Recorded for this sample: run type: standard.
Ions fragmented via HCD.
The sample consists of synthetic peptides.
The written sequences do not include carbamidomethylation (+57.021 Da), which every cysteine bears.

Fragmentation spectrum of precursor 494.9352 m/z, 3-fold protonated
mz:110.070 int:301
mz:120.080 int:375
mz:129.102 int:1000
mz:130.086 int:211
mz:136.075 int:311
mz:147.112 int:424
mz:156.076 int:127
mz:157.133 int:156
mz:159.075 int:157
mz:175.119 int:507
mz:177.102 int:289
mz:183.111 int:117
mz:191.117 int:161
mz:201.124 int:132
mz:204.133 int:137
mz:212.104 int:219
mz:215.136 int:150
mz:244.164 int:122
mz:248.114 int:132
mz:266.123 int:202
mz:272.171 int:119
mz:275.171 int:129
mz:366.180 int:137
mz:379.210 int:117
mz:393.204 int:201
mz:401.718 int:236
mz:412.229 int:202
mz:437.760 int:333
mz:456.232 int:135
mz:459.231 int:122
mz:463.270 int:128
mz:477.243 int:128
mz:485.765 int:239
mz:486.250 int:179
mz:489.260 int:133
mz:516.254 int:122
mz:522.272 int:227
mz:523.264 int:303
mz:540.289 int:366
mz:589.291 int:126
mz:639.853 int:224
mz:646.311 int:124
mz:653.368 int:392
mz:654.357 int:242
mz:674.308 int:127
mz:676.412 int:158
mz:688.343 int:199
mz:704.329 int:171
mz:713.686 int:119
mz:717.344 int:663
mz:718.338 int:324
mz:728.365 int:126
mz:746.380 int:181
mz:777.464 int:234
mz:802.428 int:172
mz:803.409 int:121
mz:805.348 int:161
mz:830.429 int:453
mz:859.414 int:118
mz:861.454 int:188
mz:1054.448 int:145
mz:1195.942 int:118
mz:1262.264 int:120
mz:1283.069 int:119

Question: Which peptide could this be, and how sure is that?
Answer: GFNRGANLIQHQK - confident

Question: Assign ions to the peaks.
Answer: 129.102: y1-H2O; 717.344: b7; 830.429: b8; 147.112: y1; 653.368: y5; 120.080: immonium F; 540.289: y4; 523.264: y4-NH3; 110.070: immonium H; 177.102: a2; 639.853: y11(2+); 130.086: y1-NH3; 412.229: y3; 802.428: a8; 489.260: p-NH3(3+); 275.171: y2; 379.210: int. IQH

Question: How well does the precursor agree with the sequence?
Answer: m/z calculated: 494.9357. Resulting error: -0.9 ppm.

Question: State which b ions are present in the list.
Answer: b7 and b8.